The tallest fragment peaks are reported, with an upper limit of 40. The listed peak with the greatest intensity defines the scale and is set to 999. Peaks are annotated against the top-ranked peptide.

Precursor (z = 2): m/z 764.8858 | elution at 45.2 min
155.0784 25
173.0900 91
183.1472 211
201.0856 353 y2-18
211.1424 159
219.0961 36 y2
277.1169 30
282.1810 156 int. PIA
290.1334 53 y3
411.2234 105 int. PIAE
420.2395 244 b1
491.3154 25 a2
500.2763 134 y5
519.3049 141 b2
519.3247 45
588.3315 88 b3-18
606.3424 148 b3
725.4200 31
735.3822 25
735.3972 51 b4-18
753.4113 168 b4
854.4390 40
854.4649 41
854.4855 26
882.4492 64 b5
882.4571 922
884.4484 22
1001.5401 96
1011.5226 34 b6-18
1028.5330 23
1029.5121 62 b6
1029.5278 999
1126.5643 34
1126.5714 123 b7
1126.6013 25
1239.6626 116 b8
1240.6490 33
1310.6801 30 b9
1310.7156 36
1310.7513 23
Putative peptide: (+304.21)-DVSFEFPIAEA (confidence 99%)
Chemical formula: C64[13C]7H105N14[15N]O22
Bonds covered: 9 of 10
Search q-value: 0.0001
Species: Arachis hypogaea
Measured neutral mass: 1527.757 Da
Order taken from the database: E10-A11

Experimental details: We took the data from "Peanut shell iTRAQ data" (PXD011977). Organism: Arachis hypogaea. The sample: run type: fraction series; material: shell; extract: high-pH reversed-phase peptide fraction; itraq channels: mixed treatment conditions. enzyme=trypsin. Acquired on TripleTOF 5600.